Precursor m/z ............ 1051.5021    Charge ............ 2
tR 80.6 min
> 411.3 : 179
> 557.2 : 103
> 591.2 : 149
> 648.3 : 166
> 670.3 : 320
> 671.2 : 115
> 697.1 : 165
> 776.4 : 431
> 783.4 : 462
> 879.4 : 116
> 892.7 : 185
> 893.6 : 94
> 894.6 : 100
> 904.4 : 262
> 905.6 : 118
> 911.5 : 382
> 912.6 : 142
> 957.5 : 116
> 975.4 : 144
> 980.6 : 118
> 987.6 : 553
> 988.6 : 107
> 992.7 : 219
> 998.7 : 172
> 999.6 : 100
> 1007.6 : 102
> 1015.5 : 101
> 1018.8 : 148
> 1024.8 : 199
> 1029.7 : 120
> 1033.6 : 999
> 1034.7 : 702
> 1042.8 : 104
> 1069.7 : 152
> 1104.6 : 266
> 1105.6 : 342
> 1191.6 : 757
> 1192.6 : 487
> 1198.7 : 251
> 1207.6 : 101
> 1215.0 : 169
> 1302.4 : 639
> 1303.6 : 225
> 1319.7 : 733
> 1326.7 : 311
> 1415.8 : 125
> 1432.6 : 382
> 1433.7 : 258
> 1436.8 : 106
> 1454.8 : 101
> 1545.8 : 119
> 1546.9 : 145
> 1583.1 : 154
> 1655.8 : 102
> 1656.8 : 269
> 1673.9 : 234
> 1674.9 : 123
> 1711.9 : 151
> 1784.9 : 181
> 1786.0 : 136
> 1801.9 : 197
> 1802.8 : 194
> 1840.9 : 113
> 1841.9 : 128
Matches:
1) HYQQLLQSAEQGAQEESR (prob. 99%)
Mods: none | Chemical formula: C87H136N28O33 | Theoretical neutral mass: 2100.9825 Da | Mass error: +3.4 ppm | Observed mass: 2100.990 Da
Fragment matches: 1033.6: y9, 1191.6: y11, 1319.7: y12, 1034.7: y9 13C, 1192.6: y11 13C, 783.4: b6, 776.4: y7, 911.5: b7, 1432.6: y13, 670.3: b5, 1326.7: b11, 1656.8: y15-NH3, 1104.6: y10, 904.4: y8, 1433.7: y13 13C, 1198.7: b10, 1673.9: y15, 1801.9: y16, 1802.8: y16 13C, 892.7: y16-H2O(2+), 1784.9: y16-NH3, 411.3: b3-H2O, 998.7: b8, 648.3: y5, 1069.7: b9, 1711.9: b15, 912.6: b7 13C, 1786.0: y16-NH3 13C, 1841.9: b16 13C, 1674.9: y15 13C, 1545.8: y14, 980.6: b8-H2O, 905.6: y8 13C, 671.2: b5 13C, 1840.9: b16, 1436.8: b13-H2O, 1042.8: precursor-H2O(2+), 557.2: b4, 1655.8: y15-H2O, 1454.8: b13, 1015.5: y9-H2O, 999.6: b8 13C, 894.6: b7-NH3

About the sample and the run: In terms of species, the sample is from Canis lupus familiaris. Sample details: strain: MDCK; material: extracellular vesicles from conditioned medium; medium: MEM with 5% exosome-depleted FBS; extract: ultracentrifugation pellet, tryptic digest. Digestion enzyme: trypsin. Instrument: LTQ Orbitrap Elite. Fragment masses are of low resolution, good to about 0.5 m/z.